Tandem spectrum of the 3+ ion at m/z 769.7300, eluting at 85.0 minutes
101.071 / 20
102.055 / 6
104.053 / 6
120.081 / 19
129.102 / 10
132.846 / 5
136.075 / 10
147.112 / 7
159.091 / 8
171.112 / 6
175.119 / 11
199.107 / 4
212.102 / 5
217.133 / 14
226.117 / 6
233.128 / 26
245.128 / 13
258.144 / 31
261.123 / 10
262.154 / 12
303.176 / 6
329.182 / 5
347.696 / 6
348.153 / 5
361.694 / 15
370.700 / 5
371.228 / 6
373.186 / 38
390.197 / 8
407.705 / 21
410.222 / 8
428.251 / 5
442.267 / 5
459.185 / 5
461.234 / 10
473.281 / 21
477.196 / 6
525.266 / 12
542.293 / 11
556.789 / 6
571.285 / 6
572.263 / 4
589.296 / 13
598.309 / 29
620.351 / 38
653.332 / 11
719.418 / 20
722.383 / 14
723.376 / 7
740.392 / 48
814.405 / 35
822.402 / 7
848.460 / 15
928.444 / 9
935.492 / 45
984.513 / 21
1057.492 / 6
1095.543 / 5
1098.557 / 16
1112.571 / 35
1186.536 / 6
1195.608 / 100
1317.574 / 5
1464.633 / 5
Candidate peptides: {"KADLNPTPFQPYSEVFGLQR": "firm, 99%"}
Mods: none
Formula: C106H159N27O31
Share of listed intensity explained: 74%
Bond coverage: 13 of 19
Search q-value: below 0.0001
Protein match: Chlorophyll a-b binding protein, chloroplastic (AXG93_2284s1010, A0A176VRB8)
Residues the ladder does not order: K1-L4, P6-T7, P8-F9, G17-L18
Interpreted peaks:
175.119 → y1
303.176 → y2
473.281 → y4
620.351 → y5
719.418 → y6
848.460 → y7
935.492 → y8
1098.557 → y9
1195.608 → y10
598.309 → y10^2
428.251 → b4
542.293 → b5
740.392 → b7
370.700 → b7^2
984.513 → b9
1112.571 → b10
556.789 → b10^2
653.332 → y11-H2O^2
525.266 → b5-NH3
722.383 → b7-H2O
361.694 → b7-H2O^2
410.222 → b8-H2O^2
1095.543 → b10-NH3
171.112 → int. GL
199.107 → int. PT
212.102 → int. NP
217.133 → int. PF-CO
226.117 → int. QP
233.128 → int. PY-CO
245.128 → int. PF
261.123 → int. PY
348.153 → int. PYS
373.186 → int. PFQ
477.196 → int. PYSE
571.285 → int. PTPFQ
101.071 → Q immonium
102.055 → E immonium
120.081 → F immonium
136.075 → Y immonium

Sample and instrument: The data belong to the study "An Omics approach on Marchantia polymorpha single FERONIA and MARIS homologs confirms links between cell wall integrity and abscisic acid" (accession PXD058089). The biological material was derived from Marchantia polymorpha. Experimental condition: run type: fraction series; material: thallus with rhizoids; pooled conditions: Tak-1, Tak-2, Mpfer-1, Mpmri-1; extract: strong cation exchange fractionation; fraction: SCX fraction 8. Proteolysis: trypsin. Which instrument and fragmentation? Q Exactive Plus and HCD.